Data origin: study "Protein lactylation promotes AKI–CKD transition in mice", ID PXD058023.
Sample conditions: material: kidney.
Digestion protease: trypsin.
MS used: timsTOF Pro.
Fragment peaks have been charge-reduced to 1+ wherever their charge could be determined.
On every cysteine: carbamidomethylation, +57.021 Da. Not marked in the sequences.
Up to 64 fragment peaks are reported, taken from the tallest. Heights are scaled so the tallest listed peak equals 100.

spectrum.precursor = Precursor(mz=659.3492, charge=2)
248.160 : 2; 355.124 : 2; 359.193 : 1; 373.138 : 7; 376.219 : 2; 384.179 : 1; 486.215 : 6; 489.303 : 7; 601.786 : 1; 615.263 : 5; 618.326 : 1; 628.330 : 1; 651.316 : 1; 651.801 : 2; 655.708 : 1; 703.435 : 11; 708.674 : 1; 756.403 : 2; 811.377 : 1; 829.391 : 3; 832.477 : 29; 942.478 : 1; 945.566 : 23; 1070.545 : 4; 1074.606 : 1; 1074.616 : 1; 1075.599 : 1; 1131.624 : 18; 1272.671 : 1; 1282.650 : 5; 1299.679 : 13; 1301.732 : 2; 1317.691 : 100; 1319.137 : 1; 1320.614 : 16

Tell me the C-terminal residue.
Lysine (K).

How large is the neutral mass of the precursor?
It is 1316.684 Da, since (m/z − 1.00728) × 2 gives that value.

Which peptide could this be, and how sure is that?
GEGEIEK[hydroxyisobutyryl]LQTK [90%]

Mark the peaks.
| m/z | ion |
|---|---|
| 248.160 | y2 |
| 355.124 | b4-18 |
| 359.193 | y3-17 |
| 373.138 | b4 |
| 376.219 | y3 |
| 486.215 | b5 |
| 489.303 | y4 |
| 615.263 | b6 |
| 703.435 | y5 |
| 811.377 | b7-18 |
| 829.391 | b7 |
| 832.477 | y6 |
| 942.478 | b8 |
| 945.566 | y7 |
| 1070.545 | b9 |
| 1074.606 | y8 |
| 1131.624 | y9 |
| 1317.691 | prec |